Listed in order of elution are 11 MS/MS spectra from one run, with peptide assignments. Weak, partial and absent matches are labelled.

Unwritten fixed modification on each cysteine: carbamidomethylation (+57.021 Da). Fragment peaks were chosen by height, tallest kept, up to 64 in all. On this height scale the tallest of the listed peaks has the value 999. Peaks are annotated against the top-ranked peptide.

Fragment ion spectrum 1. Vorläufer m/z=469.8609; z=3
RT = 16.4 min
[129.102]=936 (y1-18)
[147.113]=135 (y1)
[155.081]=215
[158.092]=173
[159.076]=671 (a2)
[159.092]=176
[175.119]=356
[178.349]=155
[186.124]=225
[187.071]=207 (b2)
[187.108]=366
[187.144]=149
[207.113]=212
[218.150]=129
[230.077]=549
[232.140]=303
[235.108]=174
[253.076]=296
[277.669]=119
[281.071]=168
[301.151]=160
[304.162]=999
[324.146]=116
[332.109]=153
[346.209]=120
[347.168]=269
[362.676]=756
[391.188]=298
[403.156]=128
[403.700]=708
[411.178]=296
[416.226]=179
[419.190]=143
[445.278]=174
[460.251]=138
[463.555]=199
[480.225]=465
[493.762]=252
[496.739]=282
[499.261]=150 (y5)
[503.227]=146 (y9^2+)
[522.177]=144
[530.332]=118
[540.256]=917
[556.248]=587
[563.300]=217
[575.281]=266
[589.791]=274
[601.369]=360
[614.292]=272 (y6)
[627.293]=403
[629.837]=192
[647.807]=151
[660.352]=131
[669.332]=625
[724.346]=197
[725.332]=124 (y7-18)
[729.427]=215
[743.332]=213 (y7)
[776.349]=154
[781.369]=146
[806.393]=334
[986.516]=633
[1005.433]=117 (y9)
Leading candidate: DATDDFEDAGHSK
Confidence: 0.90
Lower-ranked matches: none found
Modifications: none; Bond coverage: 6 of 12
Apparently also in the isolation window: GGDVSWHIHDER (3+), giving y1 at 175.119 | b3 at 230.077 | y2 at 304.162 | y3 at 419.190 | y4 at 556.248 | y5 at 669.332 | y6 at 806.393

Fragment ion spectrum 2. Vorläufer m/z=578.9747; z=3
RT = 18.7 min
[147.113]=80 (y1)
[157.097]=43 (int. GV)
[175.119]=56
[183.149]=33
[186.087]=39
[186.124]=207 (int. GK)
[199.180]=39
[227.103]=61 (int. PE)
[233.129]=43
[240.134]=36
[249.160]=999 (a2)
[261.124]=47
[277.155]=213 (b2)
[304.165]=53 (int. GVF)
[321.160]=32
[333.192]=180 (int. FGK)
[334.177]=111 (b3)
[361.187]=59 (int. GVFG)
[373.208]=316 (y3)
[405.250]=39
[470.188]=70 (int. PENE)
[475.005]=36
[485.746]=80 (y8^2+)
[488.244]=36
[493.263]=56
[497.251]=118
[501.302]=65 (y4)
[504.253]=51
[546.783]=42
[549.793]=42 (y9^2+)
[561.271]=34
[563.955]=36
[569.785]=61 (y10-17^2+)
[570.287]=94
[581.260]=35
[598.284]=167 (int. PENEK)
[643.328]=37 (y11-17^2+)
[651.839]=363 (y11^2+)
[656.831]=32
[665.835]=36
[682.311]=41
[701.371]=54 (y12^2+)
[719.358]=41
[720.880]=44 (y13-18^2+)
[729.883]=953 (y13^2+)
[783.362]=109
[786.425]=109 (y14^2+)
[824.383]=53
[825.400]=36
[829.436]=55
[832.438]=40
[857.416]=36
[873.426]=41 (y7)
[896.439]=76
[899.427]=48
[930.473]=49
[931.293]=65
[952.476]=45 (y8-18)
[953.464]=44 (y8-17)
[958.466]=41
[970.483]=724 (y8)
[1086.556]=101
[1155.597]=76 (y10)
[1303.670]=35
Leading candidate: YIGVFGKPENEKPEK
Confidence: 0.99
Lower-ranked matches: none found
Modifications: none; Bond coverage: 11 of 14

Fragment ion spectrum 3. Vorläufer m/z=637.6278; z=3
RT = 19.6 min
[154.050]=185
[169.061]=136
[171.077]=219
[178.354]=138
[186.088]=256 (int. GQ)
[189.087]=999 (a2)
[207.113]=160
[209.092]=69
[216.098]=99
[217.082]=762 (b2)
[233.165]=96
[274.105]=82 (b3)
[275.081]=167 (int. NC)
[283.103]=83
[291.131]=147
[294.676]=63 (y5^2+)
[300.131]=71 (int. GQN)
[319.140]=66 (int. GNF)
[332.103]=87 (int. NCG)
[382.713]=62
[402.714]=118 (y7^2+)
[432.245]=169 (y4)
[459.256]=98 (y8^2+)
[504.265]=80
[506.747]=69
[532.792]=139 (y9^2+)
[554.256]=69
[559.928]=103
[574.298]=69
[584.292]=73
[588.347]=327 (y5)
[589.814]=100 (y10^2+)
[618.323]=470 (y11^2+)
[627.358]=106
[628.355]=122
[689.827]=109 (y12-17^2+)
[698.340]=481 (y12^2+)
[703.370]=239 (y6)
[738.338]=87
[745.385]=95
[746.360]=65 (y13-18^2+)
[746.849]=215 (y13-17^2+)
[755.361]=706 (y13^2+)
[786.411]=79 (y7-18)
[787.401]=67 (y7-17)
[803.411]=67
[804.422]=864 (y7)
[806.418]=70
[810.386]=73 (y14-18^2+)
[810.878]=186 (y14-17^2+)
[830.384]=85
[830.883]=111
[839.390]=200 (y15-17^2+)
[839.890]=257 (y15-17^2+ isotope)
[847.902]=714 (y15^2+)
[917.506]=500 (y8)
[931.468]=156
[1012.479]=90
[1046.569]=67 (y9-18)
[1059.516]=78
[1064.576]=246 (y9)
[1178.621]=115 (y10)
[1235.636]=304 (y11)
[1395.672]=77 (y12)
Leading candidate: SEGQNCGNFLTDRPSTK
Confidence: 0.99
Lower-ranked matches: none found
Modifications: only the fixed ones; Bond coverage: 12 of 16; Protein: Protein SPIRAL1-like 3 (SP1L3, Q9S7P8)

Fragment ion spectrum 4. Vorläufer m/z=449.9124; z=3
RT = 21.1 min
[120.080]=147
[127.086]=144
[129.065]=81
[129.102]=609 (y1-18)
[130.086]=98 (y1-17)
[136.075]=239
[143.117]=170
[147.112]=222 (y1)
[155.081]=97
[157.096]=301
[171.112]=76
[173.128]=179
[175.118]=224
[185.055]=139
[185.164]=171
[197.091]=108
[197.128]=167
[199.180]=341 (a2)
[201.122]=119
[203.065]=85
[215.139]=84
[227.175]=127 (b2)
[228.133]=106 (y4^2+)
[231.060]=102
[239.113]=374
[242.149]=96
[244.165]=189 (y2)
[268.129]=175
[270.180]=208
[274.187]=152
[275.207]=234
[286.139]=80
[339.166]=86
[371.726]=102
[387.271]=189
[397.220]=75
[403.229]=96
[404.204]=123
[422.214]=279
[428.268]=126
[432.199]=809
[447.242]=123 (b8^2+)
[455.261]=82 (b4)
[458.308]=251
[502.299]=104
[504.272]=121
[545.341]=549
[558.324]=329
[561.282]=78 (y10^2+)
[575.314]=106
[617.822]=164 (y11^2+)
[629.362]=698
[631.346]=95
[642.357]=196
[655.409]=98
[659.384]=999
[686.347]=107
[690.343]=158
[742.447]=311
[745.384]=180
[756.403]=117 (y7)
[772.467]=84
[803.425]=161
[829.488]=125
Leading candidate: ILNNHGLMPNPK
Confidence: 0.90
Lower-ranked matches: none found
Modifications: none; Bond coverage: 7 of 11
Apparently also in the isolation window: AGLNSAIVR (2+), giving b2 at 129.065 | y1 at 175.118 | b3 at 242.149 | y2 at 274.187 | y3 at 387.271 | y4 at 458.308 | y5 at 545.341 | y6 at 659.384 | y7 at 772.467 | y8 at 829.488

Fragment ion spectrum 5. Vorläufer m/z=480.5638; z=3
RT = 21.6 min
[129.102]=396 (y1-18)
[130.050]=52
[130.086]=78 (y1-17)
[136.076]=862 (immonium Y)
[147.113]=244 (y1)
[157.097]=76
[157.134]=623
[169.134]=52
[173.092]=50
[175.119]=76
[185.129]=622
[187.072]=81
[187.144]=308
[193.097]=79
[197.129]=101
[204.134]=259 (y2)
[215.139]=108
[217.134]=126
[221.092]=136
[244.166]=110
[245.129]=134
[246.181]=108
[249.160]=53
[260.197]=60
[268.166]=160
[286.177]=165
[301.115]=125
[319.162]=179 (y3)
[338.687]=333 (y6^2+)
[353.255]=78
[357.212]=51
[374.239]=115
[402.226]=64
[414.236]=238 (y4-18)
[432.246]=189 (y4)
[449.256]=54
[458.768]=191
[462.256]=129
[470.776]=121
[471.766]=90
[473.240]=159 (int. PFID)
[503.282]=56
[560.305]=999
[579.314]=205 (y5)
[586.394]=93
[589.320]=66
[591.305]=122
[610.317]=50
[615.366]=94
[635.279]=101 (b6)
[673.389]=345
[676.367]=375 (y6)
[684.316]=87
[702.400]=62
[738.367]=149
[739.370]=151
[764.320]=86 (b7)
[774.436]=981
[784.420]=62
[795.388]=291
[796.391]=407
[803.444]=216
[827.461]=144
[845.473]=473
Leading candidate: NKDYGGEPFIDGK
Confidence: 0.70
Lower-ranked matches: NKDYGGEPFLDGK (prob. 0.30)
The I/L forms fit the peaks equally well.
Apparently also in the isolation window: IATIGENIK (2+), giving b2 at 185.129 | y2 at 260.197 | b3 at 286.177 | y3 at 374.239 | y4 at 503.282 | y5 at 560.305 | y6 at 673.389 | y7 at 774.436 | y8 at 845.473

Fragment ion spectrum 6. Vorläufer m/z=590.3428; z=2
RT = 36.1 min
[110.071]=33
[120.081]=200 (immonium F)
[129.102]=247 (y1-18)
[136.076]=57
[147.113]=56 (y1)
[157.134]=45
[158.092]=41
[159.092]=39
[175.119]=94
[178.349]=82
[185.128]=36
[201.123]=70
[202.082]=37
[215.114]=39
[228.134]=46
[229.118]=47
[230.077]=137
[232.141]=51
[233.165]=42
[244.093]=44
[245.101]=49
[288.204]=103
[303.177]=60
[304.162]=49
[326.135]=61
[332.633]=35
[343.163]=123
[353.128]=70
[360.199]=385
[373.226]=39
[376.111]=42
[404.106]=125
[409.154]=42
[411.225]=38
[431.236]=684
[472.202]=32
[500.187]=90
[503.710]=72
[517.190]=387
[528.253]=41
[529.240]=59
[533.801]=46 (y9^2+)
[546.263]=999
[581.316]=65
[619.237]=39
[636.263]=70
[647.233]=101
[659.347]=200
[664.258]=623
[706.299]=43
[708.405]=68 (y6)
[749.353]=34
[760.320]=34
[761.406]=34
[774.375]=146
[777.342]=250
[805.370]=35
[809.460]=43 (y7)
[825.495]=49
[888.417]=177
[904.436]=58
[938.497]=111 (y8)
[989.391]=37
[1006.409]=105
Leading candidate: LKETPLGFFK
Confidence: 0.90
Lower-ranked matches: none found
Modifications: none; Bond coverage: 5 of 9

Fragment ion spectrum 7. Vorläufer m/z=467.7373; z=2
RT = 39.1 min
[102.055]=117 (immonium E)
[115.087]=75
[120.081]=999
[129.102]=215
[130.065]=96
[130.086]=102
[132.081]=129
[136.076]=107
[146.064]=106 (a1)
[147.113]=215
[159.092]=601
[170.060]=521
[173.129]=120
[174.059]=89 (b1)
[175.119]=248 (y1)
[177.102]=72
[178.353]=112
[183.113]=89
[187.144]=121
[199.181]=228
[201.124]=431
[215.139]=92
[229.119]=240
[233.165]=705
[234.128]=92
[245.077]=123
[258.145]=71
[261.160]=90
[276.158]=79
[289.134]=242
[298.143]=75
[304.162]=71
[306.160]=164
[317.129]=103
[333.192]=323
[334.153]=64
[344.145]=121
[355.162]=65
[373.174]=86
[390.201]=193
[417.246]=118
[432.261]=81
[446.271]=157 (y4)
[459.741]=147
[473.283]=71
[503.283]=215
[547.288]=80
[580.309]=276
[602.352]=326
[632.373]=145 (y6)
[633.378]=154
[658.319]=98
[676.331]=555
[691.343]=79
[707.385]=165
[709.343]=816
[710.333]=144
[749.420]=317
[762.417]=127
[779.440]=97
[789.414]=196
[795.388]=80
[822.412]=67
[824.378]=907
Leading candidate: (ac)-MESVALSR
Confidence: 0.75
Lower-ranked matches: none found

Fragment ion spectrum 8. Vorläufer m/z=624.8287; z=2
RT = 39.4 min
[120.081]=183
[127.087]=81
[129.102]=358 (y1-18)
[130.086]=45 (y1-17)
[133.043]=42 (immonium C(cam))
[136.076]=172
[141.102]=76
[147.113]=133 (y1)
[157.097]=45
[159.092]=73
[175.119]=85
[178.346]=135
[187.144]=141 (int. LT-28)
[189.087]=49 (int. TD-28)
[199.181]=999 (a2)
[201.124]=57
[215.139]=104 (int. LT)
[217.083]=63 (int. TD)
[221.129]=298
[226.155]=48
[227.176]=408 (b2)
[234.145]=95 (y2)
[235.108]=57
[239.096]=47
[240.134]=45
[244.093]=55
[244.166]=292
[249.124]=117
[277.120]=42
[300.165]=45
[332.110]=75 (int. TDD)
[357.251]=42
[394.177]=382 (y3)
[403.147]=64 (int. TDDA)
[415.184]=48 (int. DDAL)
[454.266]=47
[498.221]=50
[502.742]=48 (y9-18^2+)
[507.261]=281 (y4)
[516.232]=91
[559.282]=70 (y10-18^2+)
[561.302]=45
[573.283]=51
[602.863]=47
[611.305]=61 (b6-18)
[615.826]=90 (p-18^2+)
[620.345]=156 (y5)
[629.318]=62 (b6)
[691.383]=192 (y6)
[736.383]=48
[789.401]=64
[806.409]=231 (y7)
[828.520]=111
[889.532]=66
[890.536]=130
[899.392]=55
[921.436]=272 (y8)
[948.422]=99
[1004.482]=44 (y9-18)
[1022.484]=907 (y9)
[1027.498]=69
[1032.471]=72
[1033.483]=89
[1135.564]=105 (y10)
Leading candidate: LLTDDALLCSK
Confidence: 0.99
Lower-ranked matches: none found
Modifications: only the fixed ones; Bond coverage: 10 of 10

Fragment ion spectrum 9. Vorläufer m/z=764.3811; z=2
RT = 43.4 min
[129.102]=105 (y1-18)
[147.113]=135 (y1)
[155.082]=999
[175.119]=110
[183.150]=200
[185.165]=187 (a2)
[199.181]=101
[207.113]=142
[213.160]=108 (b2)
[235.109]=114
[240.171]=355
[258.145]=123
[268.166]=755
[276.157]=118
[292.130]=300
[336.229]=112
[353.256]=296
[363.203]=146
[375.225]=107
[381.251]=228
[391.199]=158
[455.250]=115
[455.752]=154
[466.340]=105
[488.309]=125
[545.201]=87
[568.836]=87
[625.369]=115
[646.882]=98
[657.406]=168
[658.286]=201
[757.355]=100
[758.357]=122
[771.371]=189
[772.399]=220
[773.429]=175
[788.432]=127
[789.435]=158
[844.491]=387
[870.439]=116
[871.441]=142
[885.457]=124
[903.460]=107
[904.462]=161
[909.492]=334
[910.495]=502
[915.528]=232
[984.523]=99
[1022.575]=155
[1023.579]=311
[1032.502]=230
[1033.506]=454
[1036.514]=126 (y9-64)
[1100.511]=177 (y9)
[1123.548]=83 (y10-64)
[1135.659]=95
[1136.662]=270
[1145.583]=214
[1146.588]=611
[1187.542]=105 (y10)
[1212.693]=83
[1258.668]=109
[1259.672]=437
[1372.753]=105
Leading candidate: LVQSPNSFFM(ox)DVK
Confidence: 0.90
Lower-ranked matches: none found
Modifications: oxidation on M10; Bond coverage: 4 of 12
Apparently also in the isolation window: SFGVLIHDQGIALR (2+), giving y1 at 175.119 | b2 at 235.109 | b3 at 292.130 | b4 at 391.199 | y6 at 657.406 | y8 at 909.492 | y9 at 1022.575 | y10 at 1135.659

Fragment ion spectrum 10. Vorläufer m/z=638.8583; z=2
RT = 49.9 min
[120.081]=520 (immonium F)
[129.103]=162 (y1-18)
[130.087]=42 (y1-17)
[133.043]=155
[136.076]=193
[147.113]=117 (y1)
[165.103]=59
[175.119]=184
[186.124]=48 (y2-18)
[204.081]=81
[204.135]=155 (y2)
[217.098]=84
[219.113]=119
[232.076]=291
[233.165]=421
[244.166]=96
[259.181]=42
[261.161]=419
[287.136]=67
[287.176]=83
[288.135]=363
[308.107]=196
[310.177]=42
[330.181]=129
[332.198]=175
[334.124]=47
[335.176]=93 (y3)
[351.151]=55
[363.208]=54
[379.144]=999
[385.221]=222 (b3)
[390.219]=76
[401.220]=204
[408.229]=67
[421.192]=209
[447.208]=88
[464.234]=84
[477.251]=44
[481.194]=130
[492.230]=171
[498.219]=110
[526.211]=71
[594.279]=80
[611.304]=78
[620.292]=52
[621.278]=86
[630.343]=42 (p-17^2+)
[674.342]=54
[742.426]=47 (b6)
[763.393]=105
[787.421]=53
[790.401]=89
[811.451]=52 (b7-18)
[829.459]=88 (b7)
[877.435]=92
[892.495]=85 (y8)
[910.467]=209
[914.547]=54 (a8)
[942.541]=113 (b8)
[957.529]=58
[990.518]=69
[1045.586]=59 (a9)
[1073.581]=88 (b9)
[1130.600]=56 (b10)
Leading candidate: RLDPLFSLMGK
Confidence: 0.99
Lower-ranked matches: none found
Modifications: none; Bond coverage: 6 of 10; Protein: Probable 3-hydroxyisobutyrate dehydrogenase-like 1, mitochondrial (At4g29120, Q9SZE1)

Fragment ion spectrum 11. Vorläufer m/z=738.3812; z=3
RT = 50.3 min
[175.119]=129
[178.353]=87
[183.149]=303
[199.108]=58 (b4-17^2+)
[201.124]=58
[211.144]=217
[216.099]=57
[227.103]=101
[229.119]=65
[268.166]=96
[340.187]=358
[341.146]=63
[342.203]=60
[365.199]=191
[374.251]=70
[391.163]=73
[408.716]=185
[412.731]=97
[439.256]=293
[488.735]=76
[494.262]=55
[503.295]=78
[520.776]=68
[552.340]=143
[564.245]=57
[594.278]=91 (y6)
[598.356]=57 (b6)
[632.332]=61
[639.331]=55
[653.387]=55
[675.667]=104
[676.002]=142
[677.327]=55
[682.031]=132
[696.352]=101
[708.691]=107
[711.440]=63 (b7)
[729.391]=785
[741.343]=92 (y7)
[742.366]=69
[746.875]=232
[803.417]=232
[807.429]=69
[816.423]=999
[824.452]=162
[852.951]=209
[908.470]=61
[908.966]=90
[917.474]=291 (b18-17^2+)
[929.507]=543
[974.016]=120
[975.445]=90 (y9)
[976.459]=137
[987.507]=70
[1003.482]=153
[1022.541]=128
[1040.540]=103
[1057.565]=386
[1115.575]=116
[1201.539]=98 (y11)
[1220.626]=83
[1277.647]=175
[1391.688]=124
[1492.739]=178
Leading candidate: KGEVALITISPEYAFGSSESK
Confidence: 0.90
Lower-ranked matches: none found
Modifications: none; Bond coverage: 6 of 20

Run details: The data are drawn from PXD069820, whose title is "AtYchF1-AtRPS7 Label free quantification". Material from Arabidopsis thaliana was analysed. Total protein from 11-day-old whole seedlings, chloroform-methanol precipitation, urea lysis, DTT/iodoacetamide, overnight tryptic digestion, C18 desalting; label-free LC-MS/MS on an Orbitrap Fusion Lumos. Recorded for this sample: material: whole seedlings; time: 11 days old. The protease used was trypsin. Mass spectrometer: Orbitrap Fusion Lumos. Fragmentation method: HCD.